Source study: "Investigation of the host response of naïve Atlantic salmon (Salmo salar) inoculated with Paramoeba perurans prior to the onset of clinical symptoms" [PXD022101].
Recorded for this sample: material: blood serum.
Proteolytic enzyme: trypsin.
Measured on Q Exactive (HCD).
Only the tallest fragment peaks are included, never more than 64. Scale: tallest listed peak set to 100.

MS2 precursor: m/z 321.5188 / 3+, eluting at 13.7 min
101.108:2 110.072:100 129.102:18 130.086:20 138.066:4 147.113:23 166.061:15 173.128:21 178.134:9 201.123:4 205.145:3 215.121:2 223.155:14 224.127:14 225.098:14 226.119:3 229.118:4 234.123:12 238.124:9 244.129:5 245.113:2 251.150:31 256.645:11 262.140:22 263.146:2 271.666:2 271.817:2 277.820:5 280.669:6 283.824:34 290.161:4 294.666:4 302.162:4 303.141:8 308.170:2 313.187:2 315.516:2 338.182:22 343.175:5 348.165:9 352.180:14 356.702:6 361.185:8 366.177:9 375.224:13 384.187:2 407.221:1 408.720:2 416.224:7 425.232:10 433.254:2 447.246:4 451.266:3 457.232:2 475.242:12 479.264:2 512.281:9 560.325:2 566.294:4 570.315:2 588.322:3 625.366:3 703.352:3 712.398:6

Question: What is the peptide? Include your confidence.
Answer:
1. LHSLHLDK (confidence 99%)

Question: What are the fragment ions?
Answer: 147.113 (y1) | 262.140 (y2) | 375.224 (y3) | 512.281 (y4) | 256.645 (y4(2+)) | 625.366 (y5) | 313.187 (y5(2+)) | 712.398 (y6) | 356.702 (y6(2+)) | 425.232 (y7(2+)) | 283.824 (y7(3+)) | 251.150 (b2) | 338.182 (b3) | 451.266 (b4) | 588.322 (b5) | 294.666 (b5(2+)) | 408.720 (b7(2+)) | 129.102 (y1-18) | 130.086 (y1-17) | 244.129 (y2-18) | 245.113 (y2-17) | 416.224 (y7-18(2+)) | 433.254 (b4-18) | 570.315 (b5-18) | 223.155 (a2) | 560.325 (a5) | 315.516 (p-18(3+)) | 173.128 (int. SL-28) | 201.123 (int. SL) | 225.098 (int. HS) | 229.118 (int. LD) | 366.177 (int. HLD) | 475.242 (int. HSLH) | 479.264 (int. LHLD) | 101.108 (imm(K)) | 110.072 (imm(H))